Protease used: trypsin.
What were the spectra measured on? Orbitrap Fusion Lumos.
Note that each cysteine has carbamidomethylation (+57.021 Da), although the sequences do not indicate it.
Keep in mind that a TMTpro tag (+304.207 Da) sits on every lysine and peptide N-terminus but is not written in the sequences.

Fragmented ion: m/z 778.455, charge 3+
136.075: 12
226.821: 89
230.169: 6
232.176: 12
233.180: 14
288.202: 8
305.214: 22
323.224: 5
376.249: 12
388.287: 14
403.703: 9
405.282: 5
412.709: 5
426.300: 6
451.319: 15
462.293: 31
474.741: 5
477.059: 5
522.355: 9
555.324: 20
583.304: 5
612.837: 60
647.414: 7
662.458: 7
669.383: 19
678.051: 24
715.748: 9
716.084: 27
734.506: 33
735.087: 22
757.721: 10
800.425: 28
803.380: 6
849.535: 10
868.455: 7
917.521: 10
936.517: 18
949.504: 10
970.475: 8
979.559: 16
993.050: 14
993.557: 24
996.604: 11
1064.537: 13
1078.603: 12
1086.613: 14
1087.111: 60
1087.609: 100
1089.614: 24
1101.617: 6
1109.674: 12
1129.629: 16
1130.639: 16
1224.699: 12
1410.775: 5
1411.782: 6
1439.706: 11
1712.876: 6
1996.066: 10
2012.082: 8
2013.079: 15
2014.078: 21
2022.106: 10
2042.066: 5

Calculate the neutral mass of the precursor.
First m/z − 1.00728, then × 3: 2332.343 Da.

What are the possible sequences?
AKDADDLFDKLGI (prob. 0.99)

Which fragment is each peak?
y(4)+ = 734.506, y(5)+ = 849.535, y(6)+ = 996.604, y(7)+ = 1109.674, y(8)+ = 1224.699, y(10)+ = 1410.775, y(12)++ = 979.559, b(1)+ = 376.249, b(3)++ = 462.293, b(5)++ = 555.324, b(6)++ = 612.837, b(7)++ = 669.383, b(9)++ = 800.425, b(12)++ = 1101.617, cleaved tag = 305.214, y(10)+ M+1 = 1411.782